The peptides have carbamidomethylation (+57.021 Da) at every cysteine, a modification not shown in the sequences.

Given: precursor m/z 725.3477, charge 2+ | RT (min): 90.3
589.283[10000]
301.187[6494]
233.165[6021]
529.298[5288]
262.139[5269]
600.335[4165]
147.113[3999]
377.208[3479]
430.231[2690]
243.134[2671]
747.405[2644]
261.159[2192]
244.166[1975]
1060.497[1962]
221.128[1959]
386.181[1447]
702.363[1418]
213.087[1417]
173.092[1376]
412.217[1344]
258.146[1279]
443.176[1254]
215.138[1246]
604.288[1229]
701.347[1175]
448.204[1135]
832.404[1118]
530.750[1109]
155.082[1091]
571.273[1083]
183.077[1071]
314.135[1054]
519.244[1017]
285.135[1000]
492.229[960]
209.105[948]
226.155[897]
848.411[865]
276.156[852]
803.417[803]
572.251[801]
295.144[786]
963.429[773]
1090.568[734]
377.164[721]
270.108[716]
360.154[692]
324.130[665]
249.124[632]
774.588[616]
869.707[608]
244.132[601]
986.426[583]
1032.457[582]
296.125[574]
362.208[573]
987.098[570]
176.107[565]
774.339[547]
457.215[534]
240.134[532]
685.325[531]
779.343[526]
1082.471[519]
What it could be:
1. LEFPDFPIDDNK: 0.99
Modifications: none
Monoisotopic mass: 1448.6824 Da
Precursor error: -1.0 ppm
Intensity explained: 18%
Cleavages seen: 8 of 11
Protein: Basement membrane-specific heparan sulfate proteoglycan core protein (LAMA1, F1MEG3)
Observed mass: 1448.681 Da
Residues whose order the peaks leave open: L1-E2, I8-D10
Ion assignments: y1 = 147.113, a2 = 215.138, b2 = 243.134, y2-NH3 = 244.132, y2 = 261.159, a3 = 362.208, y9(2+) = 530.750, y5 = 604.288, y6 = 701.347, y7 = 848.411, y8 = 963.429, y9 = 1060.497

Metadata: The sample is from Bos taurus. Sample conditions: material: testes parenchyma. Digestion was done with trypsin. Acquisition details: instrument Q Exactive, fragmentation HCD.